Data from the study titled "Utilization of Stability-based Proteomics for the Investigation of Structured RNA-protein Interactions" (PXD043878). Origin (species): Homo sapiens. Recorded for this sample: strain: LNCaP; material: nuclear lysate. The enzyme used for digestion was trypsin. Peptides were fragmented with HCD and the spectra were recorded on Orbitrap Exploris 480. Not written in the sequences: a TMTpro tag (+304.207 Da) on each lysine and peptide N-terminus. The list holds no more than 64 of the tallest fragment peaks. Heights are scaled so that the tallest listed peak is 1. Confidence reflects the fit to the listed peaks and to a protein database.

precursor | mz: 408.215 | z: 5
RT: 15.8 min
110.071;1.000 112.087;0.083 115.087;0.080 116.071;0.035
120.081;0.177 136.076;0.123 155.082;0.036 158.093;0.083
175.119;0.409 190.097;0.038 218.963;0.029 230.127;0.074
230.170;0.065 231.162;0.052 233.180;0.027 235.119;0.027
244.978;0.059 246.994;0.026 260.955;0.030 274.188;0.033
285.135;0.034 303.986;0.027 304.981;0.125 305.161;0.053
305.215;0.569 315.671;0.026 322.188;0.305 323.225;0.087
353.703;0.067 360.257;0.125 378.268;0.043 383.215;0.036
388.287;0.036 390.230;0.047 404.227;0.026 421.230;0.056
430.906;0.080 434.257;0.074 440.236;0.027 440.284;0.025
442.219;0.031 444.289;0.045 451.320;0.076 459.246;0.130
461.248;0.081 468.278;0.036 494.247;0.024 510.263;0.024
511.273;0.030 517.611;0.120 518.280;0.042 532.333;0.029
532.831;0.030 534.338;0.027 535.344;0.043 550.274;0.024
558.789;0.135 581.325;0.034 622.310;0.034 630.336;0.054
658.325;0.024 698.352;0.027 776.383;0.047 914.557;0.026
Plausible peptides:
1) RMNTNPSRGPYHFR, high, 99%
PTMs: only the fixed ones
Formula: C82[13C]7H138N28[15N]2O23S
Calculated mass: 2036.0447 Da
Cleavages seen: 11 of 13
Protein: Large ribosomal subunit protein uL13 (RPL13A, P40429)
Taxon: Homo sapiens
Neutral mass: 2036.039 Da
Interpreted peaks:
110.071,imm(H)
112.087,imm(R-NH3)
120.081,imm(F)
136.076,imm(Y)
155.082,internal-GP
158.093,y_1-NH3
175.119,y_1
230.127,y_3^2+
231.162,b_1^2+
285.135,internal-HF
305.161,y_2-NH3
305.215,intact tag
322.188,y_2
353.703,b_3^2+
404.227,b_4^2+
421.230,b_8^3+
440.236,b_9^3+
442.219,y_3-NH3
459.246,y_3
461.248,b_5^2+
510.263,y_8^2+
550.274,y_9-NH3^2+
558.789,y_9^2+
622.310,y_4
776.383,y_6